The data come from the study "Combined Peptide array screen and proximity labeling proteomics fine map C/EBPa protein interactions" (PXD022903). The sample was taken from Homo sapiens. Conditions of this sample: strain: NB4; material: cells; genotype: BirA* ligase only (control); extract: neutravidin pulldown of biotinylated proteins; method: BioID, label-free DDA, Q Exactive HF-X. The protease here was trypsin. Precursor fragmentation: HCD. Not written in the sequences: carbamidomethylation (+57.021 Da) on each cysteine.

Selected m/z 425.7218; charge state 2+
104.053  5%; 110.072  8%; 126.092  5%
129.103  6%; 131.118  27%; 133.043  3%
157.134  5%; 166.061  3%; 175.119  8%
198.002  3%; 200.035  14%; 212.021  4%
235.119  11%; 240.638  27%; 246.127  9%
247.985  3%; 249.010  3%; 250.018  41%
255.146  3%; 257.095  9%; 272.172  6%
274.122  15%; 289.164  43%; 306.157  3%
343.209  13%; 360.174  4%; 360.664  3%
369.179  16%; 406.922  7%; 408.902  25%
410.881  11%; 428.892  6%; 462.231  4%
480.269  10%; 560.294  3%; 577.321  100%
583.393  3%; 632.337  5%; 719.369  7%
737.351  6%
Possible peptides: {"ICPHAPR": 0.99}
Formula: C36H59N13O9S
Theoretical neutral mass: 849.4279 Da
Intensity explained: 59%
Bond coverage: 6 of 6
Protein match: Acyl-protein thioesterase 2 (LYPLA2, O95372)
Residues: 55-61
Measured neutral mass: 849.429 Da
Peptide ends: one end was not made by the enzyme
Order not shown by the fragments: none
Peak assignments:
- imm H, 110.072
- imm C(cam), 133.043
- y1, 175.119
- int(PH), 235.119
- y4 2+, 240.638
- a2, 246.127
- y2-NH3, 255.146
- y2, 272.172
- b2, 274.122
- y5 2+, 289.164
- int(PHA), 306.157
- y3, 343.209
- y6-NH3 2+, 360.664
- y6 2+, 369.179
- y4, 480.269
- y5-NH3, 560.294
- y5, 577.321
- y6, 737.351